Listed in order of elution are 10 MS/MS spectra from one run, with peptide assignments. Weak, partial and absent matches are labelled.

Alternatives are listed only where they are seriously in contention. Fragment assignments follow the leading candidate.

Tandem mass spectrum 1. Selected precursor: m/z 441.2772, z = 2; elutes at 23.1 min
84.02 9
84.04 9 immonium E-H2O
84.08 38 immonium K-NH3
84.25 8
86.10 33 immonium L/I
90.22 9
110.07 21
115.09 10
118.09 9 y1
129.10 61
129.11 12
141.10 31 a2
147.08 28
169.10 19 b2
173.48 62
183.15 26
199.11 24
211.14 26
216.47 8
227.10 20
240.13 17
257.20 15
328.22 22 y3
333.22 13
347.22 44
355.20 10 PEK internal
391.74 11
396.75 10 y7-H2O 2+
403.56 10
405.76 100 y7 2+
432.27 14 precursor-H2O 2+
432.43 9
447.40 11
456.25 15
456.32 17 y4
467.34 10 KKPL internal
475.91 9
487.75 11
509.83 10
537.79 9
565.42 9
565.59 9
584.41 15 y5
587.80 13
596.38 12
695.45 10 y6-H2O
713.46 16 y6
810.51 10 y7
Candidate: APEKKPLV
Est. probability: 98%
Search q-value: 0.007 | Residues whose order the peaks leave open: P6-L7

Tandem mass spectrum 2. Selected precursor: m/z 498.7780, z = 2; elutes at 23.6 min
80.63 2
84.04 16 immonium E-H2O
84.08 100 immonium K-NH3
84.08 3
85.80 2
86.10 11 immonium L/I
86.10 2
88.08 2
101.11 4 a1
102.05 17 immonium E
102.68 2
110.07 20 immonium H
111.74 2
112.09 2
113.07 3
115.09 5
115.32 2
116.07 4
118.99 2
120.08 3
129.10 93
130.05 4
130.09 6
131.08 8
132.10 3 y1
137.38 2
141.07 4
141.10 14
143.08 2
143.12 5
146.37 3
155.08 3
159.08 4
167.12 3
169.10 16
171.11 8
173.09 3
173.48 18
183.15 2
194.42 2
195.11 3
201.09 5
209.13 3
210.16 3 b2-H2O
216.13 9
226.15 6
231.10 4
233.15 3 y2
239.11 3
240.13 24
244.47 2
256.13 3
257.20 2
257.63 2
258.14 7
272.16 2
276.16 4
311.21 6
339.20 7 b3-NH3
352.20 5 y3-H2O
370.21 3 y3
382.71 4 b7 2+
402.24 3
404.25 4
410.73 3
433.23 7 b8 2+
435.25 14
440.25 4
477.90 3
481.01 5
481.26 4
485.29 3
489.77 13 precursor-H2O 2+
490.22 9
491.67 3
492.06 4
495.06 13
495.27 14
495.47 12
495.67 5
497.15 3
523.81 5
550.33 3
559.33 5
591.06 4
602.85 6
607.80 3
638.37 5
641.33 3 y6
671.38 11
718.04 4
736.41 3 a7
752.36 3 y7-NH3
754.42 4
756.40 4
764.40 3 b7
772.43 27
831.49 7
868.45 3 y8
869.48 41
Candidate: KVQAAEHTL
Est. probability: 65%

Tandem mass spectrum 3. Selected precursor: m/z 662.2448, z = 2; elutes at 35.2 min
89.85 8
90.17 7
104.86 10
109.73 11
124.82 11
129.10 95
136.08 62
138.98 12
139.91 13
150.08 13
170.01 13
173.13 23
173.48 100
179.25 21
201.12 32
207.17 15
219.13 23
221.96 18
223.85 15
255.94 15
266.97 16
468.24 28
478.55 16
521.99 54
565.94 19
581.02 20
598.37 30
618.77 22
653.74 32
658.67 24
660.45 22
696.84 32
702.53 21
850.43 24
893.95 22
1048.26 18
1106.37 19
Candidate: not identified

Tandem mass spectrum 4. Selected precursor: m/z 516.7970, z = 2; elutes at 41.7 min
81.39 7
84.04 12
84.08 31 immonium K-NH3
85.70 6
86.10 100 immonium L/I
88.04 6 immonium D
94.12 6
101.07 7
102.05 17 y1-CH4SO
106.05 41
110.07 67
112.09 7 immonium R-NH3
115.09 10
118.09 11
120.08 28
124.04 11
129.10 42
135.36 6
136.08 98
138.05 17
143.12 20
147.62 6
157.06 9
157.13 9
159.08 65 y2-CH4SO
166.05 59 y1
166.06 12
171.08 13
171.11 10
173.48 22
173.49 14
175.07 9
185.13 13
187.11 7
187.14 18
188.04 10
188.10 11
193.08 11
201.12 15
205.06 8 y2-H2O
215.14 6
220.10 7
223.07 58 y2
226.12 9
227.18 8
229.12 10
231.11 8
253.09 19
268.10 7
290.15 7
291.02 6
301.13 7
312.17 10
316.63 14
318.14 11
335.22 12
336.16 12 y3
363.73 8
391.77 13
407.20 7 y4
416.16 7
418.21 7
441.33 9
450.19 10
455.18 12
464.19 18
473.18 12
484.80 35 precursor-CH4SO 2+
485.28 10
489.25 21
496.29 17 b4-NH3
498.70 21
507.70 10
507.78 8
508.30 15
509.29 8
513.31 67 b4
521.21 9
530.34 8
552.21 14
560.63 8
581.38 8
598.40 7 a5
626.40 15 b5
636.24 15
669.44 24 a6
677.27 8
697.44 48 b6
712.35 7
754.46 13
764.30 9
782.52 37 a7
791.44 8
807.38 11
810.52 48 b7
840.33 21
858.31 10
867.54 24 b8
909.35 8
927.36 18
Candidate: RLKDIALGM[Oxidation]
Est. probability: 90%
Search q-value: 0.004 | Residues whose order the peaks leave open: R1-D4

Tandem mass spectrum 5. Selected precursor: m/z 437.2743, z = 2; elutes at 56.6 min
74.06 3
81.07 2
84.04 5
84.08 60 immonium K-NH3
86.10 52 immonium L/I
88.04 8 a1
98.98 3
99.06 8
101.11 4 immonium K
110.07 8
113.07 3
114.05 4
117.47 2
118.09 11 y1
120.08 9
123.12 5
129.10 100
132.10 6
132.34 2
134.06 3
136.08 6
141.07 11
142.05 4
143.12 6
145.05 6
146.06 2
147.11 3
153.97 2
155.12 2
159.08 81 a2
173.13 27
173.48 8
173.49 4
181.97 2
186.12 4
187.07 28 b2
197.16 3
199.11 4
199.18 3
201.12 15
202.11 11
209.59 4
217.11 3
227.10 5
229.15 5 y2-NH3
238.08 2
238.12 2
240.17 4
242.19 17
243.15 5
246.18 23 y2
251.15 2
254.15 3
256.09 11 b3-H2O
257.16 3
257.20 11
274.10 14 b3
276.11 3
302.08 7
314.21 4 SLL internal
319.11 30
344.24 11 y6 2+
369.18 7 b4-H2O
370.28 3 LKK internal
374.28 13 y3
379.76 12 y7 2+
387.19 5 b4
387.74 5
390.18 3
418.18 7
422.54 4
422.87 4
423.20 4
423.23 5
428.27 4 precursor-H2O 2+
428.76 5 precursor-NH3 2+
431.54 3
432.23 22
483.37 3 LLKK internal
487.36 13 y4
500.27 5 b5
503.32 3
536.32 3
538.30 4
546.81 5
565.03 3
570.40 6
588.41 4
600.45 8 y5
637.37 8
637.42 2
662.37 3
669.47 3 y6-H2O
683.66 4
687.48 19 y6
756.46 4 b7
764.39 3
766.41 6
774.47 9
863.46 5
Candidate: DASLLKKV
Est. probability: 98%
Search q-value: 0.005 | Residues whose order the peaks leave open: none

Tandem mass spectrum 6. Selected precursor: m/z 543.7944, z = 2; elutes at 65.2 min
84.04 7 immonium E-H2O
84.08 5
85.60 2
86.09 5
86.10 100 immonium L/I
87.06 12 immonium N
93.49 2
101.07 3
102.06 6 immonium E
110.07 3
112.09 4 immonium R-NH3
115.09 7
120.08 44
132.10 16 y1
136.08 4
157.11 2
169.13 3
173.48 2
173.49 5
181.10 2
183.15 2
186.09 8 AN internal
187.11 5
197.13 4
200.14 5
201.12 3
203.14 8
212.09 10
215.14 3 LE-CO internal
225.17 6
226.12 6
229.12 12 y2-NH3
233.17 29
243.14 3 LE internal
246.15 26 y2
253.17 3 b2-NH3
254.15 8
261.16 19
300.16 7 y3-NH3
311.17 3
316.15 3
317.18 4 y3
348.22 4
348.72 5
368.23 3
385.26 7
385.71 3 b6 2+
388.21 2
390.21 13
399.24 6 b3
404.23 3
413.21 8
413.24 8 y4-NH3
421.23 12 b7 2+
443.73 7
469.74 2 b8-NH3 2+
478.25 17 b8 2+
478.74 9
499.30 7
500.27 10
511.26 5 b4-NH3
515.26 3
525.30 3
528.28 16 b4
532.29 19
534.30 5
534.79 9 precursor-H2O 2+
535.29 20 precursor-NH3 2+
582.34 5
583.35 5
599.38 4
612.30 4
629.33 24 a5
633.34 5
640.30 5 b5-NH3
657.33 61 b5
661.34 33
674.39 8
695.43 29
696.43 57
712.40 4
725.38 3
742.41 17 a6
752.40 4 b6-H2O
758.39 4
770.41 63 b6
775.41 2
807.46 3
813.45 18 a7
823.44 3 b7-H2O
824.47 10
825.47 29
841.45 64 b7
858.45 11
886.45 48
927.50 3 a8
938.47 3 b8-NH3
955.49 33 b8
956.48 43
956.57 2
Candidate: RLEEELANL
Est. probability: 95%
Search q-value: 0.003 | Residues whose order the peaks leave open: R1-E3
Looks chimeric with: FLEPVNPRL, 2+, precursor 542.81. Ions: b2 261.16, y3 385.26, b3 390.21, y4 499.30, y6 695.43, y7 824.47

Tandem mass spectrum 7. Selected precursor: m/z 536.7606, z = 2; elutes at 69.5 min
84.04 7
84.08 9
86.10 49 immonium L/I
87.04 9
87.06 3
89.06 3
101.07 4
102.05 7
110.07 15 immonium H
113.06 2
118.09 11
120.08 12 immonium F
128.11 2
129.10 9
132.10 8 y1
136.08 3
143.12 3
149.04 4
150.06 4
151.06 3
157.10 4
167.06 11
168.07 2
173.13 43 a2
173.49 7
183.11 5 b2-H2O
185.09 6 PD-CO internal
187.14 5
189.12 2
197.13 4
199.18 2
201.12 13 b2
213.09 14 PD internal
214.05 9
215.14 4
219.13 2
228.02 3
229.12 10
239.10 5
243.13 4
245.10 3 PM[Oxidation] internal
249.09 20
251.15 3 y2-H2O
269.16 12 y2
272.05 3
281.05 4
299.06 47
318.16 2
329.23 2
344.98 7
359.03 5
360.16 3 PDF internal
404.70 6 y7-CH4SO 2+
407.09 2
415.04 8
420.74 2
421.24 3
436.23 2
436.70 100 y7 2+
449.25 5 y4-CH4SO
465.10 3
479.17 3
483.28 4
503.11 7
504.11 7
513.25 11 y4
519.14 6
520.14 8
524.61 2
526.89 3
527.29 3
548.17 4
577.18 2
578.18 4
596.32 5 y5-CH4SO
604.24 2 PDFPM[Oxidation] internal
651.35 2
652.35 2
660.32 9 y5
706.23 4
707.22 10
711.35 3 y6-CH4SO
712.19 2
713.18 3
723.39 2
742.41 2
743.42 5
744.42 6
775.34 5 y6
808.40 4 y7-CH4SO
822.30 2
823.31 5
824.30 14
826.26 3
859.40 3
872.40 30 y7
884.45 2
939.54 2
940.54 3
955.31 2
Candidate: SIPDFPM[Oxidation]HL
Est. probability: 95%
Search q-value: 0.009 | Residues whose order the peaks leave open: S1-I2, P6-M7

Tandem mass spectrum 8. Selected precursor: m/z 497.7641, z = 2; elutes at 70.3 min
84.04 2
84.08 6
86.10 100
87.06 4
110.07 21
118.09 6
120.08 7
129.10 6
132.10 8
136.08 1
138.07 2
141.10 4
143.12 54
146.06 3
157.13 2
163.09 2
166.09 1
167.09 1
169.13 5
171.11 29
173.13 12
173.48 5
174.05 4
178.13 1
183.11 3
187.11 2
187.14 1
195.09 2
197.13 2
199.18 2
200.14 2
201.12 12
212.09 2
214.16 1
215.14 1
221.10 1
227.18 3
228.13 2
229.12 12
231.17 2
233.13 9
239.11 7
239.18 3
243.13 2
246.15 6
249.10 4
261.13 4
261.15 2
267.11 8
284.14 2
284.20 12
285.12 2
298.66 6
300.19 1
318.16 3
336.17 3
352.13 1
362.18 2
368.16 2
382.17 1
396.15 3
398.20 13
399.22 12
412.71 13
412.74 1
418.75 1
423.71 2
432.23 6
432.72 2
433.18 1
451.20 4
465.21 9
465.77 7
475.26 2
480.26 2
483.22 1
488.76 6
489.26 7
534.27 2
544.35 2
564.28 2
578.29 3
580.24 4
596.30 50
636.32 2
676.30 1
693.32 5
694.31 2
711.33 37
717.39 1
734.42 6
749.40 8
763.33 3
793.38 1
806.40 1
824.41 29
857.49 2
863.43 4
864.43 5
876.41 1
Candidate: no peptide assigned

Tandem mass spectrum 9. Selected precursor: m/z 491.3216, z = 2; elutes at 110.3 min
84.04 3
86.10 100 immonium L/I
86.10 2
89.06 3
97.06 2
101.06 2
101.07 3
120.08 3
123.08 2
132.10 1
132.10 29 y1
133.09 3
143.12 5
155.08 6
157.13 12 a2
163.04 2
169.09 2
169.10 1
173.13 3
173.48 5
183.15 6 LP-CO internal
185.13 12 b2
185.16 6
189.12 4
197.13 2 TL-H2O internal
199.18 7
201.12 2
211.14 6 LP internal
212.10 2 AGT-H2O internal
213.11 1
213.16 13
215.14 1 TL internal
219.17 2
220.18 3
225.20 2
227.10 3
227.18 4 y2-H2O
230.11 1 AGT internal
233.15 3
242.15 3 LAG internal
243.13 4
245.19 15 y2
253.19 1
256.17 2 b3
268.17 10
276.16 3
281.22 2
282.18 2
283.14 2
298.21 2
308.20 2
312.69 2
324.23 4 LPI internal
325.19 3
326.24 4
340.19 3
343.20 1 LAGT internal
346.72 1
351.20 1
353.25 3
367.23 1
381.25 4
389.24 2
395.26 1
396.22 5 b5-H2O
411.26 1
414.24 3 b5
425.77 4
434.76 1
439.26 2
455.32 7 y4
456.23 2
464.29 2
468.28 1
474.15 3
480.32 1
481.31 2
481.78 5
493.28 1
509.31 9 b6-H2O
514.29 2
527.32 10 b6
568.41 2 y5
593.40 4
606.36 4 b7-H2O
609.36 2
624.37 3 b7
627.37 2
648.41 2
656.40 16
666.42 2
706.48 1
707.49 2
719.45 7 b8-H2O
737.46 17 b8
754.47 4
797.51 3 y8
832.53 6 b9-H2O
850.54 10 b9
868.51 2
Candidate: ALAGTLPILL
Est. probability: 95%
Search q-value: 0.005 | Residues whose order the peaks leave open: A1-L2, G4-T5

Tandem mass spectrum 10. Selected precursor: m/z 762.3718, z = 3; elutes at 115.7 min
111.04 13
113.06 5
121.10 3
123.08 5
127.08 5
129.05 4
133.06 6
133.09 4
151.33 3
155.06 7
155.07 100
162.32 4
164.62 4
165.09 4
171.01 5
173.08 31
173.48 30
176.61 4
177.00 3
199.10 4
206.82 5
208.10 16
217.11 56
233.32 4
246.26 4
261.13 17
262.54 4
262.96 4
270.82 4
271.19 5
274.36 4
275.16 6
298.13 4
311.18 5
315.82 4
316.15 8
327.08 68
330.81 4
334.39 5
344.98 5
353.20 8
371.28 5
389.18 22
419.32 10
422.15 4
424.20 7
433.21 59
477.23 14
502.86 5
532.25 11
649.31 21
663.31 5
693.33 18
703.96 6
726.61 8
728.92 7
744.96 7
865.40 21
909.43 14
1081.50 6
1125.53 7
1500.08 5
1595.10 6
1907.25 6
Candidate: none found

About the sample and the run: The sample originates from Homo sapiens. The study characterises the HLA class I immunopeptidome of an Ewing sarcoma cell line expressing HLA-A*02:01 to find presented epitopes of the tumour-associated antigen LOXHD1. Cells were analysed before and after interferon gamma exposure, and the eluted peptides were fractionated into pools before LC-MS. Experimental condition: run type: fraction series; strain: SK-N-MC expressing HLA-A*02:01; material: cells; health: Ewing sarcoma; treatment: interferon gamma; dose: 100 IU/mL; time: 24 h; extract: HLA class I peptides (bb7.2 immunoprecipitation); fraction: 1. The peptides went into the measurement without being digested by a protease. Instrument and fragmentation method: Orbitrap Fusion, HCD.